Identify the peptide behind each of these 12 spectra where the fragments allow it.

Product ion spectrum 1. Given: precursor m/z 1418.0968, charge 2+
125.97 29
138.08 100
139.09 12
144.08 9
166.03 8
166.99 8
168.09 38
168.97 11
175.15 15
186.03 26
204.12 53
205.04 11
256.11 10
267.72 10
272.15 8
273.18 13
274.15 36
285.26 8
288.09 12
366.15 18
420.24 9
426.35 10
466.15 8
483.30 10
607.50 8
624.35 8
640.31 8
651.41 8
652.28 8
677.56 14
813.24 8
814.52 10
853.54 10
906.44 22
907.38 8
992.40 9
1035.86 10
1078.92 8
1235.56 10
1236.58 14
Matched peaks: no assignments
Potential peptides: none found

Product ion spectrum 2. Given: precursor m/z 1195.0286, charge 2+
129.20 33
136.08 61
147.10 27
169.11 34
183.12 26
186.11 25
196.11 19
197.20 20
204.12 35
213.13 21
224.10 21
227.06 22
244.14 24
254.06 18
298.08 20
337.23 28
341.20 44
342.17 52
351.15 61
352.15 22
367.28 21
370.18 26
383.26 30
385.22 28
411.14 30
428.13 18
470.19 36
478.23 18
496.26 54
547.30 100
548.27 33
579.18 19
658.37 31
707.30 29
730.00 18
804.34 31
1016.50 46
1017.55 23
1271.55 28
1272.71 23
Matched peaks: no assignments
Potential peptides: no reliable match

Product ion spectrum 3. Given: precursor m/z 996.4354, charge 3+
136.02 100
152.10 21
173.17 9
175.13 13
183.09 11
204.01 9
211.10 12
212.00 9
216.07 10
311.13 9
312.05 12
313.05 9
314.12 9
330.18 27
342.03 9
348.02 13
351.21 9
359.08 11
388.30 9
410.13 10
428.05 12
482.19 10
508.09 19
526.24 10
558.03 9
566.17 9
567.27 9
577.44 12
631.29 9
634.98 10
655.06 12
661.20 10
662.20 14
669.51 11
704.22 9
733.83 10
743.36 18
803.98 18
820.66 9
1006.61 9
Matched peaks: no assignments
Potential peptides: no confident match

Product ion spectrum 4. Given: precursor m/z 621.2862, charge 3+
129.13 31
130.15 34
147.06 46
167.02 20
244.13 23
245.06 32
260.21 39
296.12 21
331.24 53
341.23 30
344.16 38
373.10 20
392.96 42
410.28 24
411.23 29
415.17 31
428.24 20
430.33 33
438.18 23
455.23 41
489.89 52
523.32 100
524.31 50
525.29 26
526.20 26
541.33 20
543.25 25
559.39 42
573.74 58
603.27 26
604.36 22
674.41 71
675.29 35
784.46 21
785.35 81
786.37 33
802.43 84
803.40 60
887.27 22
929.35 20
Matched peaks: no assignments
Potential peptides: unidentified

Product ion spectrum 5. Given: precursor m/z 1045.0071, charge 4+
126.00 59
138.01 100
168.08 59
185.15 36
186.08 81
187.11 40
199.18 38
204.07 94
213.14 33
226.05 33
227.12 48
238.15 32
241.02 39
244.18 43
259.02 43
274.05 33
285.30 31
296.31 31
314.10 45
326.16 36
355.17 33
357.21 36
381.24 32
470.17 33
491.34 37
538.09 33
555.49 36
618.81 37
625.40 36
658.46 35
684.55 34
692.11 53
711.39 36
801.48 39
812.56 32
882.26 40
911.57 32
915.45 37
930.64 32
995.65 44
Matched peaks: no assignments
Potential peptides: not identified

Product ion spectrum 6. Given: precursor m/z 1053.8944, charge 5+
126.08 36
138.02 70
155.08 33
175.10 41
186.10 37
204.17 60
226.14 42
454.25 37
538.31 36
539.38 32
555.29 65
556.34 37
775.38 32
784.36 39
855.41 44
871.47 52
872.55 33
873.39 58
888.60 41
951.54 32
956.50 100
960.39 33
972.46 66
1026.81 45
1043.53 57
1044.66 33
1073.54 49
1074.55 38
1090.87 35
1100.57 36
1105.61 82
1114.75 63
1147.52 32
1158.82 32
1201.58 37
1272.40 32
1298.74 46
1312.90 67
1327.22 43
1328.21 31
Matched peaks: no assignments
Potential peptides: not identified

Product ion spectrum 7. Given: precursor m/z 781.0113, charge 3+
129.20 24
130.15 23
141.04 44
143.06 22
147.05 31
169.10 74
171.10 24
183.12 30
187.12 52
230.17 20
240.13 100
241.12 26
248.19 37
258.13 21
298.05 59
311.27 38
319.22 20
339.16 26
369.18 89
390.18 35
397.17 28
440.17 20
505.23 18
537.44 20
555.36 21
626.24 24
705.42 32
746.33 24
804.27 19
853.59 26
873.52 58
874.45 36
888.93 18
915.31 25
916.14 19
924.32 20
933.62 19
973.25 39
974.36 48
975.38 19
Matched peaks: no assignments
Potential peptides: no peptide assigned

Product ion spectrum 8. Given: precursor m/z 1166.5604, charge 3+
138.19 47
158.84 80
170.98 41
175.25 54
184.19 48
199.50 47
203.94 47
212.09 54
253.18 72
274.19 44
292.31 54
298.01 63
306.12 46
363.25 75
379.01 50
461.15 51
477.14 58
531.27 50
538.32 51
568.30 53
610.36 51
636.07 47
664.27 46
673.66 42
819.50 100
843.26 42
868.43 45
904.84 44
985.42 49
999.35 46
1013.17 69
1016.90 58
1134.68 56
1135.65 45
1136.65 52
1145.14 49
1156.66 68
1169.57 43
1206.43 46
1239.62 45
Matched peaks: no assignments
Potential peptides: no reliable match

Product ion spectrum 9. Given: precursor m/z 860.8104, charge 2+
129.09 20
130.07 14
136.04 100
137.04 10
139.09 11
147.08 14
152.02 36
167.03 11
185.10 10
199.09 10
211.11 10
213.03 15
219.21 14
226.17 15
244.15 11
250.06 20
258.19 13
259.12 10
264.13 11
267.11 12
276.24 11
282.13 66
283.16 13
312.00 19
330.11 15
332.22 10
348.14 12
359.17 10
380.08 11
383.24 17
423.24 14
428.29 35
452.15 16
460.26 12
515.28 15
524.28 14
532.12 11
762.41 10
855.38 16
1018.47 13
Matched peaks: y(1)+ +K 147.08 | y(2)+ +E 276.24 | y(3)+ +M[+15.9949] 423.24 | y(4)+ +T 524.28 | y(7)++ +CYE 460.26 | b(3)+ +S[+79.9663]PD 380.08 | y(1)-H2O+ 129.09 | y(2)-H2O+ 258.19 | b(2)-H3PO4+ 167.03 | b(3)-H3PO4+ 282.13 | b(4)-H3PO4+ 383.24 | imm Y 136.04
Potential peptides: {"S[+79.9663]PDTSAYCYETM[+15.9949]EK": "70%", "SPDTS[+79.9663]AYCYETM[+15.9949]EK": "10%", "SPDT[+79.9663]SAYCYETM[+15.9949]EK": "10%"}
The peaks do not settle the modification site.

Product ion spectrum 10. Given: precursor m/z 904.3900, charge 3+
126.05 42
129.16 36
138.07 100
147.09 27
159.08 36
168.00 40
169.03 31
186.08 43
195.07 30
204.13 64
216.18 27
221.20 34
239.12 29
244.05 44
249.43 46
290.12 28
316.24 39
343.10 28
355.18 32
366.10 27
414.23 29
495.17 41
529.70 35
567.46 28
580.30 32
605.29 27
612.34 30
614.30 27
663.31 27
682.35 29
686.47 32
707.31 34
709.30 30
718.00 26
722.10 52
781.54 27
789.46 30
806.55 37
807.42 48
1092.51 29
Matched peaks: no assignments
Potential peptides: no confident match

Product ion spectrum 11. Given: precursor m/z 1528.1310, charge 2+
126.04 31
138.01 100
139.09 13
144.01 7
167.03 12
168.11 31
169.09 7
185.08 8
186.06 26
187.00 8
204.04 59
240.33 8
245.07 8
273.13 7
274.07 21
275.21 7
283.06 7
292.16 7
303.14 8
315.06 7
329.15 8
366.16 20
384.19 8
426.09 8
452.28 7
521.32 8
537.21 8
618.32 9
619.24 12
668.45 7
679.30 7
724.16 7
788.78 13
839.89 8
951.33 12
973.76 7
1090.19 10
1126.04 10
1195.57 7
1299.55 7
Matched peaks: no assignments
Potential peptides: none found

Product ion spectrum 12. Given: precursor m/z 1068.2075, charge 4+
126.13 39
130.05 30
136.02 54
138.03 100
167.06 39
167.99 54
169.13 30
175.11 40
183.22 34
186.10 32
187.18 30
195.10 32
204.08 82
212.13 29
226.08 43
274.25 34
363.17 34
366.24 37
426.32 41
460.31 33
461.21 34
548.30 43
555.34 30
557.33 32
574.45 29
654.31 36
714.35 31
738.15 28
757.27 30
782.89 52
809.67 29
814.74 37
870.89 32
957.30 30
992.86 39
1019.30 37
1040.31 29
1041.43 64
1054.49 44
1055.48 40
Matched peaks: no assignments
Potential peptides: none found

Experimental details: The sample under study is from Mus musculus. Instrument = Orbitrap Fusion Lumos. Low-resolution MS/MS; allow 0.5 m/z on fragment masses.